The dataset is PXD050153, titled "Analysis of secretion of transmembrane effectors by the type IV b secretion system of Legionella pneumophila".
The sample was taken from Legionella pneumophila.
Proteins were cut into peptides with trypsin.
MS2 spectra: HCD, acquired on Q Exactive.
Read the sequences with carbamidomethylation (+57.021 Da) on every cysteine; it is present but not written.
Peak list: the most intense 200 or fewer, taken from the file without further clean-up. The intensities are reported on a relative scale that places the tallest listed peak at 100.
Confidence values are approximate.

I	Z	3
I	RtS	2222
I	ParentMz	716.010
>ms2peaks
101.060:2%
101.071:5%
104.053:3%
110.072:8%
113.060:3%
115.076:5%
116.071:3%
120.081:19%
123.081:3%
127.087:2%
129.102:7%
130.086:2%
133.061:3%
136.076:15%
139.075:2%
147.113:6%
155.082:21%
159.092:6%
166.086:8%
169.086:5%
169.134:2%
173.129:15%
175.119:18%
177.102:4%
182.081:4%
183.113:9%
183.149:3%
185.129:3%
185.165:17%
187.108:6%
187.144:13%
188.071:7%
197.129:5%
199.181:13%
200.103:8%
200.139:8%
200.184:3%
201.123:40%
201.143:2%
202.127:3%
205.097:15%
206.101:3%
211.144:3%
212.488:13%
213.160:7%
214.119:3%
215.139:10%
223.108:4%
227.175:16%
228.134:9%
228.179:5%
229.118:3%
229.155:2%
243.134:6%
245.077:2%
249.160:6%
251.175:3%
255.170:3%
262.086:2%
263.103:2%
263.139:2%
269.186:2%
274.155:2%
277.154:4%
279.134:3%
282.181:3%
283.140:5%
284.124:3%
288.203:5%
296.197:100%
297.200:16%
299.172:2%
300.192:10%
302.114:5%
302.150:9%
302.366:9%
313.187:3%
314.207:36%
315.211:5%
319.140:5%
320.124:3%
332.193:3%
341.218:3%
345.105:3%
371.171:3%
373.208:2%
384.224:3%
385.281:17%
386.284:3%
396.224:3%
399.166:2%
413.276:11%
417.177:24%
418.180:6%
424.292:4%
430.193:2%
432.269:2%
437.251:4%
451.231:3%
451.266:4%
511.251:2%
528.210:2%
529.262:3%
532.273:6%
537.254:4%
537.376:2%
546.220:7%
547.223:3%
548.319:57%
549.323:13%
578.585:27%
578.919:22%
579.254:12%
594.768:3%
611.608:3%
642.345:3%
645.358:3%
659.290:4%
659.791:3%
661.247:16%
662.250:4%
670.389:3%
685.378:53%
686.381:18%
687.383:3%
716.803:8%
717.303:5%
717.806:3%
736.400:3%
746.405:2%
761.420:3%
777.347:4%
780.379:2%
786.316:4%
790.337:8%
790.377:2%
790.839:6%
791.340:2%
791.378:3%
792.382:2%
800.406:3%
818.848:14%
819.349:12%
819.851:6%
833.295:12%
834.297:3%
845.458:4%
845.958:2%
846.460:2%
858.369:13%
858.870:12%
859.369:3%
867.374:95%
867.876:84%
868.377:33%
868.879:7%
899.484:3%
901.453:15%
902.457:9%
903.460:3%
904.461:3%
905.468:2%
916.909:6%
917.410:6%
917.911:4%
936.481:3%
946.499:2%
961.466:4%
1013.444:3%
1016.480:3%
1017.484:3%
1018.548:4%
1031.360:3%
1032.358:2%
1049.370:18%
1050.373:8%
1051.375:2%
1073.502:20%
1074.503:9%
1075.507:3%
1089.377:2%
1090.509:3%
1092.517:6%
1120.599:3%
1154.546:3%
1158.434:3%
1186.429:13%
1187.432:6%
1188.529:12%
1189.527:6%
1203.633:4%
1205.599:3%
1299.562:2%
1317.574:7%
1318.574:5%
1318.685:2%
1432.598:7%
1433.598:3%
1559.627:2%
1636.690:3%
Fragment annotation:
175.12: y1 +R
288.20: y2 +L
451.27: y3 +Y
548.32: y4 +P
685.38: y5 +H
800.41: y6 +D
901.45: y7 +T
451.23: y7++
1016.48: y8 +D
537.25: y9++ +G
1188.53: y10 +D
594.77: y10++
1317.57: y11 +E
659.29: y11++
1432.60: y12 +D
790.34: y13++ +F
1636.69: y14 +G
818.85: y14++
867.37: y15++ +P
916.91: y16++ +V
611.61: y16+++
201.12: b2 +IS
314.21: b3 +I
413.28: b4 +V
1299.56: y11-H2O
858.37: y15-H2O++
183.11: b2-H2O
296.20: b3-H2O
173.13: a2
385.28: a4
1073.50: precursor++
127.09: PG-CO internal
155.08: PG internal
169.13: VP-CO internal
177.10: GF-CO internal
185.17: IV-CO internal
197.13: VP internal
205.10: GF internal
213.16: IV internal
245.08: DE internal
249.16: YL-CO internal
263.10: FD internal
277.15: YL internal
282.18: SIV-H2O internal
300.19: SIV internal
302.15: PGF internal
320.12: GFD internal
417.18: PGFD internal
546.22: PGFDE internal
661.25: PGFDED internal
110.07: imm H
120.08: imm F
136.08: imm Y
202.13: b2 isotope
206.10: GF internal isotope
297.20: b3-H2O isotope
315.21: b3 isotope
386.28: a4 isotope
418.18: PGFD internal isotope
547.22: PGFDE internal isotope
549.32: y4 isotope
659.79: y11++ isotope
662.25: PGFDED internal isotope
686.38: y5 isotope
687.38: y5 2nd isotope
790.84: y13++ isotope
791.34: y13++ 2nd isotope
819.35: y14++ isotope
819.85: y14++ 2nd isotope
858.87: y15-H2O++ isotope
859.37: y15-H2O++ 2nd isotope
867.88: y15++ isotope
868.38: y15++ 2nd isotope
868.88: y15++ 3rd isotope
902.46: y7 isotope
903.46: y7 2nd isotope
904.46: y7 3rd isotope
917.41: y16++ isotope
917.91: y16++ 2nd isotope
1017.48: y8 isotope
1189.53: y10 isotope
1318.57: y11 isotope
1433.60: y12 isotope
ID: ISIVPGFDEDGDTDHPYLR
P(correct): 0.99
Modifications: none | Molecular formula: C95H140N24O33 | Theoretical neutral mass: 2145.0015 Da | Matched intensity: 66% | Bonds covered: 17 of 18 | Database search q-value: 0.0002 | Source protein: Toluene tolerance protein Ttg2C (lpg0843, Q5ZX89) | Position in protein: 113-131 | Species: Legionella pneumophila | Observed mass: 2145.008 Da | Cleavage: one end was not made by the enzyme | Stretches of unproven order: I1-S2